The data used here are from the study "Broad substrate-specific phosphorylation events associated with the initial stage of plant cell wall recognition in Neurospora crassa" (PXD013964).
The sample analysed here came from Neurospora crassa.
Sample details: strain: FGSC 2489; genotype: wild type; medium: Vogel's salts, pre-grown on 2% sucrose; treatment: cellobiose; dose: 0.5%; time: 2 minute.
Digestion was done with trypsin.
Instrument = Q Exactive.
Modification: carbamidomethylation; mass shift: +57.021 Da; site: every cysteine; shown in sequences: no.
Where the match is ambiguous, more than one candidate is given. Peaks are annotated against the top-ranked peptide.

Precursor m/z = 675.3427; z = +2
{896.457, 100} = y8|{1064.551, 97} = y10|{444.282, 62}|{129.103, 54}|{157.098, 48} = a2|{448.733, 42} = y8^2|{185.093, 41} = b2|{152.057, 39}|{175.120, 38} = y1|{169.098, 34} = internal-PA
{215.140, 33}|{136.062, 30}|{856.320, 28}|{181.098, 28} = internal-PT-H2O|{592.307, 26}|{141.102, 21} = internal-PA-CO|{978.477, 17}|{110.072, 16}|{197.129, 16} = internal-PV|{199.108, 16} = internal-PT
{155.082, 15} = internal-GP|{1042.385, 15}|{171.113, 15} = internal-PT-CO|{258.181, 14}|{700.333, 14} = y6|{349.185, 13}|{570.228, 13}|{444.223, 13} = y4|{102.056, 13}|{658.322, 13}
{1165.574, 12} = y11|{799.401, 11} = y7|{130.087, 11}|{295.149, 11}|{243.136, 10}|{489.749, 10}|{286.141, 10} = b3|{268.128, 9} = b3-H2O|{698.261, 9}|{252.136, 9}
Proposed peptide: SPTPAPVQQGPDR
Match confidence: 99%
Alternatives: nothing close
Mods: none; Monoisotopic mass: 1348.6735 Da; Matched intensity: 57%; Cleavages seen: 7 of 12; Precursor neutral mass: 1348.671 Da